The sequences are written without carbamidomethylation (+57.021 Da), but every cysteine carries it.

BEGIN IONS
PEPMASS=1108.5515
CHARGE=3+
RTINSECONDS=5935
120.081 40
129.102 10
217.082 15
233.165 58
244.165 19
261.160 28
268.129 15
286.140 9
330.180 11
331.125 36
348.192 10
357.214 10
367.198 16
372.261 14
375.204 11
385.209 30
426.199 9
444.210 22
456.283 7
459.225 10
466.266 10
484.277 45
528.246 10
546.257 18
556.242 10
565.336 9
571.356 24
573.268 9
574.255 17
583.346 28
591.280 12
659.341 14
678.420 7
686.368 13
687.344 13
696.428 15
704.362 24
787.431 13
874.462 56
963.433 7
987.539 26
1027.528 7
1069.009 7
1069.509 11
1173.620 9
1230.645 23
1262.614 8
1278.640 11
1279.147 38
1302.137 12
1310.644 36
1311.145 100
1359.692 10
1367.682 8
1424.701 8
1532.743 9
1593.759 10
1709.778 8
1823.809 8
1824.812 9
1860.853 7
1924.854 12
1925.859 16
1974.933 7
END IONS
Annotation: 120.081 immonium F, 129.102 y1-H2O, 217.082 int SE, 233.165 a2, 244.165 y2, 261.160 b2, 268.129 int PST-H2O, 286.140 int PST, 330.180 b3-H2O, 331.125 int SEN, 348.192 b3, 372.261 y3, 385.209 int PSTV, 444.210 int LSEN, 459.225 b4-H2O, 484.277 int PSTVV, 571.356 y5, 573.268 b5-H2O, 574.255 b5-NH3, 583.346 int PSTVVV, 591.280 b5, 704.362 b6, 787.431 y7, 874.462 y8, 987.539 y9, 1069.009 y19²⁺, 1069.509 y19²⁺+i, 1173.620 y10, 1230.645 y11, 1278.640 y24-CH4SO²⁺, 1302.137 y24-NH3²⁺, 1310.644 y24²⁺, 1311.145 y24²⁺+i, 1359.692 y12, 1593.759 y14, 1823.809 y16, 1824.812 y16+i, 1860.853 y17-CH4SO, 1924.854 y17, 1925.859 y17+i
Peptide: FLSENLPSTVVVLTDDSM[Oxidation]EGWISTDAQKPK
Match probability: 99%
Also possible: none
Calculated monoisotopic mass: 3322.6279 Da
Precursor error: +1.4 ppm
Share of listed intensity explained: 76%
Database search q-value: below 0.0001
Source protein: Thioredoxin domain-containing protein (TGME49_204480, S8F2N8)
Protein's organism: Toxoplasma gondii

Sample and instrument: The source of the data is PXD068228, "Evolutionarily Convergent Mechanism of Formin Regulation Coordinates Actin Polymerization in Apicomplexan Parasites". The sample analysed here came from Toxoplasma gondii ME49. Sample details: strain: ME49; extract: in-gel tryptic digest. The protease here was trypsin. Source instrument: Orbitrap Eclipse.